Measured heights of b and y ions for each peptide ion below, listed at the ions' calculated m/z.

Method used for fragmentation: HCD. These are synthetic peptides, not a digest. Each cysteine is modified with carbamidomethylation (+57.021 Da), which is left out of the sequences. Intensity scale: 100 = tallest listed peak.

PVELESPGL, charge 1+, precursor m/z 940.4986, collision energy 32
189.123(2) <y2>
197.128(36) <b2>
286.176(47) <y3>
326.171(100) <b3>
373.208(26) <y4>
439.255(43) <b4>
568.298(33) <b5>
655.330(37) <b6>
752.383(3) <b7>
809.404(3) <b8>

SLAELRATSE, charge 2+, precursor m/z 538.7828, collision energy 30
148.060(10) <y1>
201.123(46) <b2>
235.092(14) <y2>
272.160(10) <b3>
401.203(3) <b4>
438.725(4) <y8(2+)>
563.278(9) <y5>
670.388(3) <b6>
676.362(24) <y6>
741.425(3) <b7>
805.405(27) <y7>
842.473(9) <b8>
876.442(100) <y8>
929.505(3) <b9>

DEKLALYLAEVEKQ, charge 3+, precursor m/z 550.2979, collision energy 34
147.076(9) <y1>
245.077(4) <b2>
252.145(3) <y4(2+)>
275.171(44) <y2>
335.692(2) <b6(2+)>
352.185(4) <y6(2+)>
373.172(6) <b3>
404.214(29) <y3>
408.727(2) <y7(2+)>
417.224(8) <b7(2+)>
473.766(6) <b8(2+)>
486.256(34) <b4>
503.282(38) <y4>
509.284(2) <b9(2+)>
557.293(37) <b5>
632.325(42) <y5>
670.377(77) <b6>
702.909(1) <y12(2+)>
703.362(60) <y6>
816.446(16) <y7>
833.440(100) <b7>
946.524(14) <b8>
979.509(2) <y8>
1017.562(5) <b9>
1146.604(4) <b10>

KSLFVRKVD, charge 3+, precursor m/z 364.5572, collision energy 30
134.045(25) <y1>
216.134(2) <b2>
233.113(6) <y2>
329.218(2) <b3>
361.208(4) <y3>
366.232(2) <b6(2+)>
382.227(49) <y6(2+)>
438.769(24) <y7(2+)>
482.285(65) <y8(2+)>
517.309(13) <y4>
616.378(37) <y5>
731.456(24) <b6>
763.446(100) <y6>
876.530(3) <y7>

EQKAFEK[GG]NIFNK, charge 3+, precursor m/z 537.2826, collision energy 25
147.113(23) <y1>
258.108(9) <b2>
261.156(43) <y2>
318.179(2) <y5(2+)>
408.224(100) <y3>
457.241(5) <b4>
503.769(13) <y7(2+)>
521.308(43) <y4>
545.270(3) <b8(2+)>
577.304(15) <y8(2+)>
601.812(7) <b9(2+)>
604.309(8) <b5>
612.822(12) <y9(2+)>
635.351(68) <y5>
675.346(6) <b10(2+)>
676.870(55) <y10(2+)>
732.367(30) <b11(2+)>
733.352(12) <b6>
740.899(8) <y11(2+)>
877.489(14) <y6>
1006.532(2) <y7>

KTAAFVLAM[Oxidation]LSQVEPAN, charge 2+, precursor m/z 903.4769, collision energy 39
133.061(23) <y1>
204.098(50) <y2>
230.150(2) <b2>
301.151(100) <y3>
372.224(6) <b4>
401.745(4) <b8(2+)>
430.193(4) <y4>
475.262(4) <b9(2+)>
519.293(10) <b5>
575.320(2) <b11(2+)>
618.361(19) <b6>
731.445(14) <b7>
802.482(16) <b8>
949.518(12) <b9>
1062.602(4) <b10>
1149.634(2) <b11>
1277.692(2) <b12>

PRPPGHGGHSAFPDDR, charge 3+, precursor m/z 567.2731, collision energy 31
175.119(28) <y1>
254.161(44) <b2>
290.146(100) <y2>
447.228(22) <b9(2+)>
472.715(6) <y8(2+)>
490.744(22) <b10(2+)>
502.226(22) <y4>
526.263(28) <b11(2+)>
529.736(22) <y10(2+)>
599.797(28) <b12(2+)>
642.347(17) <b6>
649.294(17) <y5>
705.837(56) <b14(2+)>
720.331(28) <y6>
723.829(50) <y14(2+)>
756.390(22) <b8>
763.350(17) <b15(2+)>
807.363(44) <y7>

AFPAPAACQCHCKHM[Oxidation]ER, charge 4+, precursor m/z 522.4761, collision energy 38
175.119(83) <y1>
219.113(38) <b2>
304.162(13) <y2>
387.203(40) <b4>
451.197(28) <y3>
487.858(11) <y10(3+)>
507.224(28) <y7(2+)>
511.537(8) <y11(3+)>
535.216(11) <y12(3+)>
546.236(68) <b14(3+)>
567.567(70) <y13(3+)>
587.239(8) <y8(2+)>
588.256(55) <y4>
651.268(13) <y9(2+)>
716.351(9) <y5>
731.284(34) <y10(2+)>
766.802(89) <y11(2+)>
802.321(100) <y12(2+)>
818.850(92) <b14(2+)>
850.847(38) <y13(2+)>
876.381(25) <y6>
1013.440(11) <y7>
1173.471(9) <y8>

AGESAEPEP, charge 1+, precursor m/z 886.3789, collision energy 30
245.113(100) <y2>
258.108(5) <b3>
345.140(2) <b4>
416.178(10) <b5>
471.209(36) <y4>
542.246(5) <y5>
642.273(9) <b7>

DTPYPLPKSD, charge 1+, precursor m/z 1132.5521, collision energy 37
217.082(6) <b2>
221.077(2) <y2>
314.135(24) <b3>
349.172(28) <y3>
446.225(100) <y4>
477.198(9) <b4>
559.309(7) <y5>
574.251(5) <b5>
656.361(12) <y6>
819.425(2) <y7>
916.477(3) <y8>

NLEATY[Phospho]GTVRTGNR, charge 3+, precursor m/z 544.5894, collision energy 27
175.119(1) <y1>
228.134(22) <b2>
357.177(10) <b3>
428.214(1) <b4>
430.738(5) <y8(2+)>
447.231(2) <y4>
552.253(9) <y9(2+)>
602.777(26) <y10(2+)>
638.296(85) <y11(2+)>
702.817(100) <y12(2+)>
759.359(3) <y13(2+)>

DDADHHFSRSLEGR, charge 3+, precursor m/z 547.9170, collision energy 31
175.119(4) <y1>
181.095(2) <y3(2+)>
231.061(24) <b2>
232.140(20) <y2>
302.098(5) <b3>
359.204(2) <y6(2+)>
361.183(3) <y3>
402.720(15) <y7(2+)>
417.125(3) <b4>
474.267(3) <y4>
476.254(45) <y8(2+)>
541.226(4) <b9(2+)>
544.783(100) <y9(2+)>
554.184(11) <b5>
561.299(8) <y5>
584.742(1) <b10(2+)>
613.313(62) <y10(2+)>
641.284(2) <b11(2+)>
670.826(33) <y11(2+)>
691.243(6) <b6>
705.805(9) <b12(2+)>
706.345(28) <y12(2+)>
734.316(2) <b13(2+)>
763.858(3) <y13(2+)>
838.311(1) <b7>